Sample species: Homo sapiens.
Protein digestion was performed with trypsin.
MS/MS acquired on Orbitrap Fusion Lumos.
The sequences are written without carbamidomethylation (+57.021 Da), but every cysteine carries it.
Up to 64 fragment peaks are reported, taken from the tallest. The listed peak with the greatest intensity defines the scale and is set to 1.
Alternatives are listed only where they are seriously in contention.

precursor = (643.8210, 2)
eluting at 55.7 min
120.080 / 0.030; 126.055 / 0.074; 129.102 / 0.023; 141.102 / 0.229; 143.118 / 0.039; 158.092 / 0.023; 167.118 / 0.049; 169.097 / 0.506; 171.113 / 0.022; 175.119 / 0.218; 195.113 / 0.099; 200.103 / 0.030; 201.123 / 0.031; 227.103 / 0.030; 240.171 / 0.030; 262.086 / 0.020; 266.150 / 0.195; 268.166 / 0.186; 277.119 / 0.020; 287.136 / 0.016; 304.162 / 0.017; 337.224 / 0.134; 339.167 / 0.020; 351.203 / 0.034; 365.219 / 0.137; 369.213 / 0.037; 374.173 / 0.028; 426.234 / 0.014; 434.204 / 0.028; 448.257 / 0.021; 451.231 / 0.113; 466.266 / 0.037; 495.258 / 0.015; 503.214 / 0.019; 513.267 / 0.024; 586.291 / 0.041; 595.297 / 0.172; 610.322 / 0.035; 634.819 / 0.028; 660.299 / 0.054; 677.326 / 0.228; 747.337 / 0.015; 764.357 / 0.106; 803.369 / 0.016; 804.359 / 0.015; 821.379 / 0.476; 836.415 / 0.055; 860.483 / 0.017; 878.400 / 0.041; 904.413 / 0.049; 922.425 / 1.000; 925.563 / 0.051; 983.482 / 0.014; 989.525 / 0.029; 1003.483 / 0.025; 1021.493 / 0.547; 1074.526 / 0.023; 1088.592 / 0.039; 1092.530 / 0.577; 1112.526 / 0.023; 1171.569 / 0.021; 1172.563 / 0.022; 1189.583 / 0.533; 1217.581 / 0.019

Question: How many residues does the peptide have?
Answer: Residue count: 12.

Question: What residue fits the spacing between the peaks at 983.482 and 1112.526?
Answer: Observed 129.044, residue mass 129.043, matched to glutamate (E).

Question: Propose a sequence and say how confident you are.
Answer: PPAVTGSPEFER
Estimated confidence: firm, 99%

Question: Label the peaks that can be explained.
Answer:
- 922.425: y8
- 1092.530: y10
- 1021.493: y9
- 1189.583: y11
- 169.097: int(PA)
- 821.379: y7
- 141.102: int(PA-CO)
- 677.326: y5
- 175.119: y1
- 266.150: b3
- 268.166: int(PAV)
- 595.297: y11(2+)
- 365.219: b4
- 337.224: a4
- 451.231: y3
- 764.357: y6
- 195.113: b2
- 836.415: b9
- 660.299: y5-NH3
- 904.413: y8-H2O
- 167.118: a2
- 586.291: y11-H2O(2+)
- 143.118: int(AV-CO)
- 369.213: int(PAVT)
- 466.266: b5
- 610.322: b7
- 201.123: int(VT)
- 120.080: Imm-F
- 227.103: int(PE)
- 434.204: y3-NH3
- 634.819: p-H2O(2+)
- 374.173: y6-NH3(2+)
- 1003.483: y9-H2O
- 513.267: int(PAVTGS)
- 1074.526: y10-H2O
- 1112.526: b11
- 158.092: y1-NH3
- 171.113: int(AV)
- 1172.563: y11-NH3
- 1171.569: y11-H2O
- 448.257: b5-H2O
- 277.119: int(EF)
- 503.214: int(PEFE)
- 304.162: y2
- 287.136: y2-NH3
- 803.369: y7-H2O
- 804.359: y7-NH3
- 747.337: y6-NH3
- 983.482: b10
- 426.234: int(PAVTG)